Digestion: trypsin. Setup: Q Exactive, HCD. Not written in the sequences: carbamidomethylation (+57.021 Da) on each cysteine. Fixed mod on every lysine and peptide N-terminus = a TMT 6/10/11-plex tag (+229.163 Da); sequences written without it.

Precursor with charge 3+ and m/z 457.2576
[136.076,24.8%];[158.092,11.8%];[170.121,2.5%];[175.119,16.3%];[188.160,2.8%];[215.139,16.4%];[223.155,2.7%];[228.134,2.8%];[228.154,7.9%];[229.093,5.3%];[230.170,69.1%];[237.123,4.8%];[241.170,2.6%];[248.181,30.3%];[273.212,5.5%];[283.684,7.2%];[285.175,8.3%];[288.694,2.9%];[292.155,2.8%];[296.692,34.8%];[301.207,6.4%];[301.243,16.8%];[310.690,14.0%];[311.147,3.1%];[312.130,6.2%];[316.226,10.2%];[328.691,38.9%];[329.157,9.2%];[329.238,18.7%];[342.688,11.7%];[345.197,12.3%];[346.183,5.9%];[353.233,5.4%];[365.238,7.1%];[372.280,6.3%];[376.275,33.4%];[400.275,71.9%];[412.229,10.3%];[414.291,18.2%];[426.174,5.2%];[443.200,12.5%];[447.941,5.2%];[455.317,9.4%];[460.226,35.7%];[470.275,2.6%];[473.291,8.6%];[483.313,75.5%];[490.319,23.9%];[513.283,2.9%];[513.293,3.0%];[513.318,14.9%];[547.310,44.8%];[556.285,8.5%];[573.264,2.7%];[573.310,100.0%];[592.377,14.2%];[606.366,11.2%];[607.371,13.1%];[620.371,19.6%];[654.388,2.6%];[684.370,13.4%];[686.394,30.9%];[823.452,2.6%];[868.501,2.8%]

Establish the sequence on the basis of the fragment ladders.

The precursor appears at m/z 457.2576 with charge 3+; its neutral mass is 1368.751 Da.

From a start of water plus a proton (19.018), the y ions read from the C-terminal end:
y1 175.119: +156.101 = R
y3 346.183: +171.064 = a gap that may be G + N (this step gives no order)
y4 460.226: +114.043 = N
y5 573.310: +113.084 = L/I
y6 686.394: +113.084 = L/I
y7 823.452: +137.058 = H
How far from the last y ion to MH+? 546.31 = a gap (residues unknown)

b series, N-terminal end first, starting from the mass of a proton (1.007):
b1 329.238: +328.231 = V with the terminal +229.16
b2 400.275: +71.037 = A
b3 547.310: +147.035 = M(+15.99)
b4 684.370: +137.060 = H

The steps fix VAM(ox)HLLN(171.064 Da)R, where a mass stands for residues that they leave open. Mass does not tell L from I, so L stands for either.

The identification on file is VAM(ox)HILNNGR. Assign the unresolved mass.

The gap of 171.064 is NG, calculated 171.064.
The whole peptide comes to 1368.750 Da, against 1368.751 measured.

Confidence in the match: 0.99
Identified fragments: 158.09 [y1-17], 175.12 [y1], 228.13 [int LN], 229.09 [int NN], 230.17 [whole tag], 301.24 [a1], 329.16 [y3-17], 329.24 [b1], 342.69 [b4^2+], 346.18 [y3], 372.28 [a2], 400.28 [b2], 412.23 [y7^2+], 443.20 [y4-17], 460.23 [y4], 483.31 [b3-64], 547.31 [b3], 556.29 [y5-17], 573.31 [y5], 620.37 [b4-64], 684.37 [b4], 686.39 [y6], 823.45 [y7]